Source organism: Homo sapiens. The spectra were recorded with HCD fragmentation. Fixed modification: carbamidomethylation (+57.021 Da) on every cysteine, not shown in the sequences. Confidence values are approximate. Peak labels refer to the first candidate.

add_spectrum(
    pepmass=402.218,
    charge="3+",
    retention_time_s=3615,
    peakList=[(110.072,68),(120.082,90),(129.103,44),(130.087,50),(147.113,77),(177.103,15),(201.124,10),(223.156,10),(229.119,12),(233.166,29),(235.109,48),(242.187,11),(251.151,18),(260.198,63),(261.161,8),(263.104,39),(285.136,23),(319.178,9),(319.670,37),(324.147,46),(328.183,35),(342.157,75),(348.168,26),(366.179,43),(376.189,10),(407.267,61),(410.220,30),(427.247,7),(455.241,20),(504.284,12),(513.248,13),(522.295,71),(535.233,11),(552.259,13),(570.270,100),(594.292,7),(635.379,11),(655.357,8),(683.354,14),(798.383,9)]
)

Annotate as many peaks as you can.
110.07 -> immonium H | 120.08 -> immonium F | 129.10 -> y1-H2O | 130.09 -> y1-NH3 | 147.11 -> y1 | 177.10 -> a2 | 201.12 -> int(LD-CO) | 223.16 -> int(HL-CO) | 229.12 -> int(LD) | 233.17 -> int(FL-CO) | 235.11 -> int(DF-CO) | 242.19 -> y2-H2O | 251.15 -> int(HL) | 260.20 -> y2 | 261.16 -> int(FL) | 263.10 -> int(DF) | 285.14 -> int(FH) | 324.15 -> b3-H2O | 342.16 -> b3 | 366.18 -> int(HLD) | 376.19 -> int(LDF) | 407.27 -> y3 | 427.25 -> a4 | 455.24 -> b4 | 504.28 -> y4-H2O | 513.25 -> int(FHLD) | 522.30 -> y4 | 552.26 -> b5-H2O | 570.27 -> b5 | 635.38 -> y5 | 655.36 -> a6 | 683.35 -> b6 | 798.38 -> b7

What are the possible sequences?
GFHLDLDFLK
How sure: 99%

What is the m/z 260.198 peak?
For m/z 260.198, the assignment is y2: the last 2 residues (LK), charge 1+.

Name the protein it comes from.
KN motif and ankyrin repeat domain-containing protein 3 (KANK3, Q6NY19), residues 41 to 50; the same sequence is also encoded elsewhere (other genes: 1).

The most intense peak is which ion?
You are looking at b5 at m/z 570.270, which corresponds to the first 5 residues (GFHLD), charge 1+.

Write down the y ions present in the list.
y1, y2, y3, y4 and y5.